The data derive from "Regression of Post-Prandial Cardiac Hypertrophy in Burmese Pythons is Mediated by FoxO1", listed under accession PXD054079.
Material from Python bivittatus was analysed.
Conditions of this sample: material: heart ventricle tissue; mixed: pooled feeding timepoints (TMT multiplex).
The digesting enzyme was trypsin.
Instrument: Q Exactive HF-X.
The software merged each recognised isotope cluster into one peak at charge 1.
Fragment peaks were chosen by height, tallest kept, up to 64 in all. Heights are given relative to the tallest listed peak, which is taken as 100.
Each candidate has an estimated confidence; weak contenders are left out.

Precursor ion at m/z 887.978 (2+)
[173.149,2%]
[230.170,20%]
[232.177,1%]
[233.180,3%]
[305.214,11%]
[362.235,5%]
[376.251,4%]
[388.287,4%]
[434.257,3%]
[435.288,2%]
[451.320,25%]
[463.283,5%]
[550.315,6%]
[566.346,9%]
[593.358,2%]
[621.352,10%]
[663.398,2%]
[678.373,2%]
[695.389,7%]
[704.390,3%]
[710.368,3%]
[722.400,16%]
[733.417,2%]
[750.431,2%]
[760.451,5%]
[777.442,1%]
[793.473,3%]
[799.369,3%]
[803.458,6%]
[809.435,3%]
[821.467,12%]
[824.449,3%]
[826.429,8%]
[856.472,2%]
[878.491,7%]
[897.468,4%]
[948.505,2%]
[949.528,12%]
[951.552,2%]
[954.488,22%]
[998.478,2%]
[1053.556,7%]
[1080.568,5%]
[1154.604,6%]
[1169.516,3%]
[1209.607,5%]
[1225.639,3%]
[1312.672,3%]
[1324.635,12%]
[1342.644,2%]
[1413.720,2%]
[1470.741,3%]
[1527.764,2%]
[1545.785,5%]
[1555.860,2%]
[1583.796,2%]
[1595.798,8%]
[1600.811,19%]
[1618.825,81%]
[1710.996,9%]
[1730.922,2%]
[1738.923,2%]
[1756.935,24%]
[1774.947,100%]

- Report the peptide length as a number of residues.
  A total of 12 residues.

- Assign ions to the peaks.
  intact tag	305.214
b1	362.235
a2	435.288
y1	451.320
b2	463.283
b3	550.315
y2	566.346
a4	593.358
b4	621.352
y3	695.389
b5-H2O	704.390
b5	722.400
a6	793.473
b6-H2O	803.458
b6	821.467
y4	826.429
b7	878.491
y5	897.468
b8	949.528
y6	954.488
y7	1053.556
b9	1080.568
y8	1154.604
b10	1209.607
y9	1225.639
y10	1312.672
b11	1324.635
y11	1413.720
prec	1774.947

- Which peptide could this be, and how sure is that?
  [+304.2071]-GTSATVGAMEDK[+304.2071]
ID confidence: firm, 99%
Lower-ranked matches: none

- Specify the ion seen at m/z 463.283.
  At m/z 463.283: b2, corresponding to the first 2 residues (GT), charge 1+.

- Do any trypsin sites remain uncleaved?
  The peptide contains none.